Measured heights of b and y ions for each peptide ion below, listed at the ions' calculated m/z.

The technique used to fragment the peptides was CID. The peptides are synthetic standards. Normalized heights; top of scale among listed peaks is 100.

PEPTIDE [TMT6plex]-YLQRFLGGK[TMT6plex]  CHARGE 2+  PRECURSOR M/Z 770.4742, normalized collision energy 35
376.276 : 40% y1
393.234 : 46% b1
395.742 : 2% b4(2+)
433.297 : 21% y2
453.790 : 8% y6(2+)
469.276 : 2% b5(2+)
490.319 : 73% y3
506.318 : 33% b2
517.819 : 8% y7(2+)
525.819 : 58% b6(2+)
554.329 : 4% b7(2+)
574.361 : 23% y8(2+)
582.840 : 8% b8(2+)
603.403 : 44% y4
634.376 : 31% b3
750.471 : 100% y5
790.477 : 27% b4
906.572 : 17% y6
937.546 : 15% b5
1034.631 : 27% y7
1050.630 : 38% b6
1107.651 : 10% b7
1147.715 : 35% y8
1164.673 : 21% b8

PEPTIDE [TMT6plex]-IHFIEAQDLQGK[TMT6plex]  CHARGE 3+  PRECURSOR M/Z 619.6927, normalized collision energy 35
281.182 : 3% y3(2+)
314.194 : 3% b3(2+)
433.297 : 100% y2
435.258 : 14% b5(2+)
480.313 : 4% b2
559.306 : 3% y8(2+)
561.356 : 73% y3
627.382 : 4% b3
648.861 : 61% b9(2+)
674.440 : 17% y4
712.890 : 83% b10(2+)
740.466 : 8% b4
741.401 : 14% b11(2+)
789.467 : 17% y5
869.508 : 7% b5
917.525 : 3% y6
940.545 : 6% b6
988.562 : 1% y7
1068.604 : 3% b7
1183.631 : 3% b8
1296.715 : 3% b9

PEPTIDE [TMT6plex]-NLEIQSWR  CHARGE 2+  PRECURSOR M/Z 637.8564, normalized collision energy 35
344.213 : 35% b1
345.190 : 7% y5(2+)
361.198 : 8% y2
448.230 : 11% y3
457.297 : 23% b2
576.289 : 12% y4
586.340 : 100% b3
689.373 : 74% y5
699.424 : 34% b4
818.416 : 29% y6
827.482 : 60% b5
914.514 : 46% b6
931.500 : 34% y7
1100.594 : 12% b7

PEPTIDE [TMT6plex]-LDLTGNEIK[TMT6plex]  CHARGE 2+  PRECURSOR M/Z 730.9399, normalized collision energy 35
343.254 : 13% b1
376.276 : 35% y1
458.281 : 100% b2
489.360 : 48% y2
571.365 : 21% b3
618.402 : 12% y3
672.413 : 23% b4
789.467 : 31% y5
843.477 : 13% b6
890.514 : 38% y6
972.520 : 40% b7
1003.599 : 75% y7
1085.604 : 27% b8
1118.625 : 33% y8

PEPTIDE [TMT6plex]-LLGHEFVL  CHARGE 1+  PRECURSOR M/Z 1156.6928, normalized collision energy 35
343.254 : 3% b1
456.338 : 7% b2
513.360 : 7% b3
644.340 : 2% y5
650.419 : 16% b4
701.362 : 2% y6
779.461 : 41% b5
814.446 : 7% y7
926.530 : 59% b6
1025.598 : 100% b7

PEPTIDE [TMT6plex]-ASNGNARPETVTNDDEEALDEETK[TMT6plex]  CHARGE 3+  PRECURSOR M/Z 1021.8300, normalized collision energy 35
301.207 : 3% b1
376.276 : 10% y1
388.239 : 2% b2
425.721 : 1% y5(2+)
450.746 : 6% b7(2+)
477.323 : 10% y2
502.282 : 5% b3
559.304 : 1% b4
563.794 : 7% b9(2+)
582.303 : 1% y8(2+)
606.366 : 12% y3
614.318 : 7% b10(2+)
673.347 : 5% b5
714.376 : 6% b12(2+)
735.409 : 54% y4
744.384 : 1% b6
761.852 : 2% y11(2+)
771.397 : 7% b13(2+)
818.873 : 1% y12(2+)
828.911 : 78% b14(2+)
850.436 : 28% y5
886.424 : 100% b15(2+)
900.485 : 13% b7
950.945 : 21% b16(2+)
963.520 : 24% y6
997.538 : 2% b8
1015.467 : 4% b17(2+)
1034.557 : 20% y7
1050.985 : 17% b18(2+)
1082.503 : 2% y17(2+)
1107.527 : 23% b19(2+)
1126.580 : 3% b9
1160.553 : 2% y18(2+)
1163.599 : 6% y8
1165.041 : 78% b20(2+)
1196.072 : 6% y19(2+)
1227.628 : 2% b10
1229.562 : 10% b21(2+)
1281.604 : 2% y21(2+)
1292.642 : 33% y9
1294.083 : 19% b22(2+)
1326.696 : 2% b11
1344.607 : 7% b23(2+)
1382.141 : 3% y23(2+)
1407.669 : 29% y10
1427.744 : 2% b12
1522.696 : 5% y11
1636.739 : 2% y12
1656.814 : 1% b14
1737.786 : 3% y13
1937.902 : 2% y15

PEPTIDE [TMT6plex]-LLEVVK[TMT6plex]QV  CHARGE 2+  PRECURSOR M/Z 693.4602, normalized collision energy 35
343.254 : 45% b1
456.338 : 27% b2
522.337 : 1% y7(2+)
570.891 : 64% b6(2+)
585.381 : 64% b3
603.403 : 38% y3
634.921 : 100% b7(2+)
684.449 : 89% b4
702.471 : 27% y4
783.518 : 27% b5
801.540 : 38% y5
930.582 : 45% y6
1043.666 : 60% y7
1140.776 : 2% b6

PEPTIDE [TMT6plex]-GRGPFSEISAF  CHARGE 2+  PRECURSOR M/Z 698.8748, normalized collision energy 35
237.123 : 3% y2
324.155 : 2% y3
372.721 : 1% b5(2+)
416.237 : 6% b6(2+)
437.239 : 1% y4
443.293 : 5% b2
480.759 : 80% b7(2+)
500.314 : 3% b3
537.301 : 43% b8(2+)
555.783 : 1% y10(2+)
566.282 : 15% y5
580.817 : 100% b9(2+)
616.335 : 99% b10(2+)
653.314 : 2% y6
744.435 : 5% b5
831.467 : 2% b6
897.435 : 3% y8
954.457 : 2% y9
960.510 : 15% b7
1073.594 : 15% b8
1110.558 : 1% y10
1160.626 : 5% b9
1231.663 : 2% b10

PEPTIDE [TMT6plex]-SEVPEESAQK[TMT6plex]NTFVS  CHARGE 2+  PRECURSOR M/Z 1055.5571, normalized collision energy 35
317.202 : 1% b1
446.245 : 19% b2
545.313 : 25% b3
642.366 : 1% b4
771.409 : 6% b5
772.422 : 12% b10(2+)
783.404 : 2% y12(2+)
829.443 : 8% b11(2+)
879.967 : 16% b12(2+)
900.451 : 8% b6
924.535 : 6% y6
953.502 : 41% b13(2+)
987.483 : 3% b7
1003.036 : 100% b14(2+)
1123.631 : 2% y8
1186.579 : 4% b9
1210.663 : 8% y9
1339.706 : 5% y10
1468.748 : 1% y11
1565.801 : 36% y12
1664.869 : 5% y13
1793.912 : 1% y14

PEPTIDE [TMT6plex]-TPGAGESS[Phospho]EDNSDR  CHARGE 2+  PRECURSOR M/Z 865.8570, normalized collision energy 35
290.146 : 1% y2
331.218 : 64% b1
377.178 : 21% y3
428.271 : 10% b2
451.648 : 8% y7(2+)
485.292 : 16% b3
491.221 : 99% y4
495.164 : 4% y8(2+)
556.329 : 17% b4
559.685 : 85% y9(2+)
588.196 : 11% y10(2+)
606.248 : 45% y5
613.351 : 15% b5
623.715 : 22% y11(2+)
652.225 : 10% y12(2+)
700.752 : 26% y13(2+)
735.290 : 77% y6
742.393 : 61% b6
829.425 : 100% b7
902.289 : 10% y7
989.321 : 16% y8
996.424 : 5% b8
1118.363 : 1% y9
1125.466 : 12% b9
1175.385 : 16% y10
1240.493 : 32% b10
1246.422 : 7% y11
1303.443 : 50% y12
1354.536 : 8% b11
1400.496 : 46% y13
1441.568 : 12% b12
1556.595 : 37% b13